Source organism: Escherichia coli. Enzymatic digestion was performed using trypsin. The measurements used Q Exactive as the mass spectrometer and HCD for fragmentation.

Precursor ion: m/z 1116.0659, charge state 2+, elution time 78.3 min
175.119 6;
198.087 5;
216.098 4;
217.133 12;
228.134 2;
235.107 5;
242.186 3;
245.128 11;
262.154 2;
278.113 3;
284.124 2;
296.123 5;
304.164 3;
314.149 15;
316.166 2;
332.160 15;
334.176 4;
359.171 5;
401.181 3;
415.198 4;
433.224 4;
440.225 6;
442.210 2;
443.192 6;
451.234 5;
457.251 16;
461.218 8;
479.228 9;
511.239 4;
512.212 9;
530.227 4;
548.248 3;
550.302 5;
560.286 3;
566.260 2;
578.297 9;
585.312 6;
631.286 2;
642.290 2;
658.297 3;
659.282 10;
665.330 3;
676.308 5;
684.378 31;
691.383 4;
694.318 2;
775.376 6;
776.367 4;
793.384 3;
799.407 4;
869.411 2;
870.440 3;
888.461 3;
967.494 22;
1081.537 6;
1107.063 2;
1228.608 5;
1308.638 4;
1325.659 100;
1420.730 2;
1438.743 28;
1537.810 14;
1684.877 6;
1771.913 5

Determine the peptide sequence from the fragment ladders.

The precursor at m/z 1116.0659 with charge 2+ has a neutral mass of 2230.117 Da.

Stepping through the y ions from the C-terminus, beginning from water plus a proton (19.018):
y1 175.119: +156.101 = R
y(n) 457.251: +282.132 = a gap (residues unknown)
y(n) 585.312: +128.061 = Q
y(n) 684.378: +99.066 = V
y(n) 799.407: +115.029 = D
y(n) 870.440: +71.033 = A
y(n) 967.494: +97.054 = P
y(n) 1081.537: +114.043 = N
y(n) 1228.608: +147.071 = F
y(n) 1325.659: +97.051 = P
y(n) 1438.743: +113.084 = L/I
y(n) 1537.810: +99.067 = V
y(n) 1684.877: +147.067 = F
y(n) 1771.913: +87.036 = S
Remainder from the last y ion to MH+: 459.21 = a gap (residues unknown)

For the b series, read from the N-terminus and start from a proton (1.007):
b2 216.098: +215.091 = possibly N + T, or Q + S (order not shown)
b(n) 694.318: +478.220 = a gap (residues unknown)
b(n) 793.384: +99.066 = V

From b 216.098, y 1771.913 and the neutral mass: 244.12 = possibly F + P, or L/I + M (order not shown)

So far the sequence reads <gap 215.091><gap 244.12>SFVLPFNPADVQ<gap 282.132>R, with masses in place of the unread parts. Each L may be isoleucine.

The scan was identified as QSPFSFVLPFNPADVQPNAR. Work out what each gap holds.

215.091 Da is QS, whose residues add up to 215.091.
244.12 Da is PF, whose residues add up to 244.121.
282.132 Da is PNA, whose residues add up to 282.133.
Calculated mass 2230.117 Da; observed 2230.117 Da.

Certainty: high, 99%
Identified fragments:
1325.659  y12+
684.378  y6+
1438.743  y13+
967.494  y9+
457.251  y4+
314.149  SPF-H2O internal
332.160  SPF internal
1537.810  y14+
217.133  PF-CO internal
245.128  PF internal
479.228  PFSF internal
578.297  PFSFV internal
1081.537  y10+
775.376  b7-H2O+
443.192  b4-NH3+
585.312  y5+
440.225  y4-NH3+
1684.877  y15+
175.119  y1+
198.087  b2-H2O+
296.123  b3-NH3+
1228.608  y11+
235.107  FS internal
676.308  b6-H2O+
359.171  PFN internal
1771.913  y16+
334.176  SFV internal
216.098  b2+
776.367  b7-NH3+
1308.638  y12-NH3+
799.407  y7+
530.227  b5-NH3+
691.383  PFSFVL internal
888.461  b8-H2O+
793.384  b7+
870.440  y8+
642.290  PFNPAD internal
1107.063  prec-H2O++
442.210  b4-H2O+
694.318  b6+
228.134  VQ internal
316.166  SFV-H2O internal
284.124  PAD internal
1420.730  y13-H2O+